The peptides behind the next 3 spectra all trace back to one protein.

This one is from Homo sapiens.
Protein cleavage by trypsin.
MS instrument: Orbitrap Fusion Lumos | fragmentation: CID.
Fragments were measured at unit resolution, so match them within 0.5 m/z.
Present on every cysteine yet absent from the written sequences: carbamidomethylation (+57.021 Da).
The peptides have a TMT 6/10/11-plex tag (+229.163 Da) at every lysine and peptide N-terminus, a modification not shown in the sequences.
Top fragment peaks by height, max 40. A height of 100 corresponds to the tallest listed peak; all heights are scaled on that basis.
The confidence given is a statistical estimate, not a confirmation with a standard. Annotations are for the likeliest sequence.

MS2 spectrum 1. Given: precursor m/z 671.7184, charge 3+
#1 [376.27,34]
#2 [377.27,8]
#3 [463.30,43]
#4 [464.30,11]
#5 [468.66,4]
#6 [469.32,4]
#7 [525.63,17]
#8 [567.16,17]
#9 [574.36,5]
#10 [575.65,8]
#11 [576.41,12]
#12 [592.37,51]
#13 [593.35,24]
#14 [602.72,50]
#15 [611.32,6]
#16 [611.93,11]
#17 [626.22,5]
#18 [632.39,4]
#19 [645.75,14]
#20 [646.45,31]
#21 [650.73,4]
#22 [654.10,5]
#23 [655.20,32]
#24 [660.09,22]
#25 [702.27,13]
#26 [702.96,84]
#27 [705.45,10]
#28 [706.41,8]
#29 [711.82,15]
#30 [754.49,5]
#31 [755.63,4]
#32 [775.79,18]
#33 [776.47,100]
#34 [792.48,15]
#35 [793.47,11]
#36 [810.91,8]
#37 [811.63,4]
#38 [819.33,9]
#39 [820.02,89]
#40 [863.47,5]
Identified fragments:
y1	376.27
y1 13C	377.27
y2	463.30
y2 13C	464.30
b8++	525.63
y3-H2O	574.36
y3	592.37
y3 13C	593.35
b10++	611.32
y10++	632.39
b11++	655.20
y4	705.45
b12++	711.82
b13++	775.79
y5	792.48
b14-NH3++ or b14-H2O++	810.91
b14++	819.33
y6	863.47
Assignment: HQAALGELTASLESK
Assignment confidence: 0.99

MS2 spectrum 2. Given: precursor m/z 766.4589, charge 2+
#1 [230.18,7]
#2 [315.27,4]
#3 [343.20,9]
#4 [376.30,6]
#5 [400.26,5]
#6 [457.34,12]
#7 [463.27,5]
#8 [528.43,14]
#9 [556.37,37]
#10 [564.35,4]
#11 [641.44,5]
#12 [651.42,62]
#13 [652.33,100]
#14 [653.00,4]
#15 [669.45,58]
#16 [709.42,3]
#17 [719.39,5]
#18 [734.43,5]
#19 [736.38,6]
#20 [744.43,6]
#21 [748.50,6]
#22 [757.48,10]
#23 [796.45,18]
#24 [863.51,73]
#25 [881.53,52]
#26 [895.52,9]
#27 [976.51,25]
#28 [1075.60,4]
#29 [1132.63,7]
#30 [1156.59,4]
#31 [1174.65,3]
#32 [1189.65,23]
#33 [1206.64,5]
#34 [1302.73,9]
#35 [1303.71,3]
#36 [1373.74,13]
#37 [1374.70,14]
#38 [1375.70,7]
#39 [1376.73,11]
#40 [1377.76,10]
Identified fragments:
a1	315.27
b1	343.20
y1	376.30
b2	400.26
b3	457.34
y2	463.27
a4	528.43
b4	556.37
y3	564.35
a5	641.44
y4	651.42
b5	669.45
precursor-H2O++	757.48
y6	863.51
b7	881.53
y7	976.51
y8	1075.60
y9	1132.63
b10	1156.59
y10	1189.65
Assignment: LGGVLPDSTSK
Assignment confidence: 0.99

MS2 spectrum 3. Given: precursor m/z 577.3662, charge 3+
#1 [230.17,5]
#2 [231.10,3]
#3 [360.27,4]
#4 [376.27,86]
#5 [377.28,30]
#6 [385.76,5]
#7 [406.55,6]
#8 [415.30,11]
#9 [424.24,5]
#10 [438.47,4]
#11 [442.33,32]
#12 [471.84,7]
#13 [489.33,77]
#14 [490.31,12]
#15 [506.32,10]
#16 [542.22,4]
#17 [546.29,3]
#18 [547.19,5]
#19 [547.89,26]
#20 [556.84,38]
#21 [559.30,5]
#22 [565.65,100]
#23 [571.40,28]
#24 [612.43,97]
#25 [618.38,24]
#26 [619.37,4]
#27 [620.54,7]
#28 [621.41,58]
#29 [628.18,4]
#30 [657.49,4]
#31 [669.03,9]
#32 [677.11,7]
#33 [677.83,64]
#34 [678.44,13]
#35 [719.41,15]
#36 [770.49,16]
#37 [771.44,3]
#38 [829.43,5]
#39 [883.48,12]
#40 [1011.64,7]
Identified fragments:
y4++	360.27
y1	376.27
y1 13C	377.28
b5++	385.76
y5-H2O++	415.30
y5++	424.24
b6++	442.33
y6-H2O++	471.84
y2	489.33
y2 13C	490.31
b7++	506.32
b8-H2O++	547.89
b8++	556.84
precursor-H2O+++	571.40
b9-H2O++	612.43
y3	618.38
y3 13C	619.37
b9++	621.41
b4	657.49
b10-H2O++	669.03
b10++	677.83
y4	719.41
b5	770.49
b5 13C	771.44
y5-H2O	829.43
b6	883.48
b7	1011.64
Assignment: VQLSLLQTELK
Assignment confidence: 0.99

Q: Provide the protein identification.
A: Pericentrin (PCNT, O95613).